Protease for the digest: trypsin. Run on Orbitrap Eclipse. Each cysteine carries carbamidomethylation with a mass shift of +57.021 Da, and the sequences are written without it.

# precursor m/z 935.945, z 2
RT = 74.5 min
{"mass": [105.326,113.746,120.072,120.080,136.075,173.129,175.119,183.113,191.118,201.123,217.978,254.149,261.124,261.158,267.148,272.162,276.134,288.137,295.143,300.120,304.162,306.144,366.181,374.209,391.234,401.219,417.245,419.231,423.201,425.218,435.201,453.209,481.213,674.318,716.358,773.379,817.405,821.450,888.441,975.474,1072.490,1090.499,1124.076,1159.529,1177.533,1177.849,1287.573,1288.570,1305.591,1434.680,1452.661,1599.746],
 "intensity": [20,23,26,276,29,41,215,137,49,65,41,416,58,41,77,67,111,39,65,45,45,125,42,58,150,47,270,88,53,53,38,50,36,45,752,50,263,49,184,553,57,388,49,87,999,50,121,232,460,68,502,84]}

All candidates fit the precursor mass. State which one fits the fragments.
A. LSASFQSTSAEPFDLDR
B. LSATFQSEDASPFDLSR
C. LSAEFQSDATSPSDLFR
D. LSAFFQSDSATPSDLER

LSAFFQSDSATPSDLER, option D. The b and y ion matches total 4 for A, 4 for B, 4 for C and 14 for D.

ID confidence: confident
Explained peaks: 175.119: y1, 304.162: y2, 417.245: y3, 716.358: y6, 817.405: y7, 888.441: y8, 975.474: y9, 1090.499: y10, 1177.533: y11, 1305.591: y12, 1452.661: y13, 201.123: b2, 272.162: b3, 419.231: b4, 1072.490: y10-H2O, 1159.529: y11-H2O, 1287.573: y12-H2O, 1288.570: y12-NH3, 183.113: b2-H2O, 254.149: b3-H2O, 401.219: b4-H2O, 173.129: a2, 391.234: a4, 267.148: FF-CO internal, 276.134: FQ internal, 288.137: SAF-H2O internal, 295.143: FF internal, 300.120: PSD internal, 306.144: SAF internal, 366.181: AFF internal, 423.201: FFQ internal, 120.080: Imm-F